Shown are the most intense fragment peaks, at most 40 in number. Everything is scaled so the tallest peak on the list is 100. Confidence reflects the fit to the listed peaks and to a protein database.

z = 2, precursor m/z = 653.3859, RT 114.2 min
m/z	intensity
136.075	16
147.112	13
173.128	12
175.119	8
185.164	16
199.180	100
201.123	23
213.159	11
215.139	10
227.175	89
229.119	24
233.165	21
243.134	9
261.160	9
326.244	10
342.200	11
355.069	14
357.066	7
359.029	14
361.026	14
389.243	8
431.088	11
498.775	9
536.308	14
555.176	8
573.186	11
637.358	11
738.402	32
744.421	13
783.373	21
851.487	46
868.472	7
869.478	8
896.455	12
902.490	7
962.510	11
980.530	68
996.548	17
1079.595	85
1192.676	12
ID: ILVELTTFLEK
Probability correct: 0.99
Mods: none
Precursor error: -1.5 ppm
Share of listed intensity explained: 75%
Measured neutral mass: 1304.757 Da
Stretches of unproven order: L9-E10
Fragment annotation: 199.180 (a2), 227.175 (b2), 1079.595 (y9), 980.530 (y8), 851.487 (y7), 738.402 (y6), 229.119 (int. VE), 201.123 (int. VE-CO), 233.165 (int. FL-CO), 185.164 (int. LV-CO), 536.308 (y4), 147.112 (y1), 1192.676 (y10), 342.200 (int. LVE), 962.510 (y8-H2O), 637.358 (y5), 213.159 (int. LV), 326.244 (b3), 215.139 (int. LT), 243.134 (int. EL), 261.160 (int. FL), 389.243 (y3)

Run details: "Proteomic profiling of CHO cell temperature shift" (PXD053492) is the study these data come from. Species of origin: Cricetulus griseus. Sample details: strain: CHO-K1 (monoclonal antibody producing); material: cells; medium: SFM-II; treatment: temperature shift to 31 °C. The peptides come from proteins digested with trypsin. Instrument: Orbitrap Eclipse, HCD.